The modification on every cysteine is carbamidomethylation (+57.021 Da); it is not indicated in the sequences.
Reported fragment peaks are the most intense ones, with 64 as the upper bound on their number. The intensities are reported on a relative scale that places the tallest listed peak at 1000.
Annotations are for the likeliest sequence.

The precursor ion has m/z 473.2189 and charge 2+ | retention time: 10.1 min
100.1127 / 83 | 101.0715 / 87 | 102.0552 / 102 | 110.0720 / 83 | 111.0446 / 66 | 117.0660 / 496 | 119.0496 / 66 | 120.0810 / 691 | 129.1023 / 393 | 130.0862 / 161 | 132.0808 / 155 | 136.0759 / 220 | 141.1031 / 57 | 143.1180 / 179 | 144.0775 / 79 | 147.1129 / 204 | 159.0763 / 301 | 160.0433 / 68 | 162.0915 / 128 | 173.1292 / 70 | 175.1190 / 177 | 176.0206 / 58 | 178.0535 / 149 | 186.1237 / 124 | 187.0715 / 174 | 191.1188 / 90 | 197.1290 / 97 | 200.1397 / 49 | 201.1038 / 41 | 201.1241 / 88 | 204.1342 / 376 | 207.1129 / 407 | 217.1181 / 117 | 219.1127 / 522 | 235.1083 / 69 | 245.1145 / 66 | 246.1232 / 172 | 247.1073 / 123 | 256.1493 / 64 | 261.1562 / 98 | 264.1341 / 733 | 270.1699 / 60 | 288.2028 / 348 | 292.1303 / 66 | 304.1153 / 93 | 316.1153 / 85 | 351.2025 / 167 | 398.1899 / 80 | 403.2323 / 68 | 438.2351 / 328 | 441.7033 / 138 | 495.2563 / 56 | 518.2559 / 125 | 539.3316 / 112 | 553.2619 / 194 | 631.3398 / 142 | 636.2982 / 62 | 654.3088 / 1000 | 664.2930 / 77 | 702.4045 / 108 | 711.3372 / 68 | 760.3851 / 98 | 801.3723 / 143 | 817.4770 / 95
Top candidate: unknown
Measured neutral mass: 944.423 Da

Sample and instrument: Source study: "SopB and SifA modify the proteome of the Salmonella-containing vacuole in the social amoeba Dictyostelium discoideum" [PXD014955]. Species in the dataset: Dictyostelium discoideum and Salmonella enterica subsp. enterica serovar Typhimurium str. 14028S. The study asks how the Salmonella Typhimurium effectors SopB and SifA remodel the Salmonella-containing vacuole in the amoeba Dictyostelium discoideum. Fractions enriched in the vacuoles were isolated from amoebae infected with wild-type, sopB or sifA bacteria and analysed by gel-fractionated shotgun proteomics. The proteins underwent trypsin digestion. Recorded with HCD fragmentation (instrument: Q Exactive).